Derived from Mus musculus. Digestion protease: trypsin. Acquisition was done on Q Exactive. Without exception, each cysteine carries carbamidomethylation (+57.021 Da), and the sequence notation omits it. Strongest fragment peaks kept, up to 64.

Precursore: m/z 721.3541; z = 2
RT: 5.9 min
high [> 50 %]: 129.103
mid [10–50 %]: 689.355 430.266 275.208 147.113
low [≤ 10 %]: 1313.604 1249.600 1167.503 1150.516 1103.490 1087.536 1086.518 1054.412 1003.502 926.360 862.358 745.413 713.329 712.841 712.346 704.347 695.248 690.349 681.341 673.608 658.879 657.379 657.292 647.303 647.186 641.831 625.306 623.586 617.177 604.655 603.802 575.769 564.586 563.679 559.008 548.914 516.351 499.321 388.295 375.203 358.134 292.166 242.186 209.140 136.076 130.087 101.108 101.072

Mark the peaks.
Imm-Q (101.072); a1 (101.108); y1-18 (129.103); y1-17 (130.087); Imm-Y (136.076); y1 (147.113); y2 (275.208); b2 (292.166); NDQ internal (358.134); b3-64 (375.203); y3 (388.295); y4-17 (499.321); y4 (516.351); y9^2 (575.769); precursor-64^2 (689.355); precursor-18^2 (712.346); precursor-17^2 (712.841); y6 (745.413); b7-64 (862.358); b7 (926.360); y8 (1003.502); b8 (1054.412); b9 (1167.503); y10-64 (1249.600); y10 (1313.604)

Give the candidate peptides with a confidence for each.
KYM[Oxidation]EENDQLKK, 0.99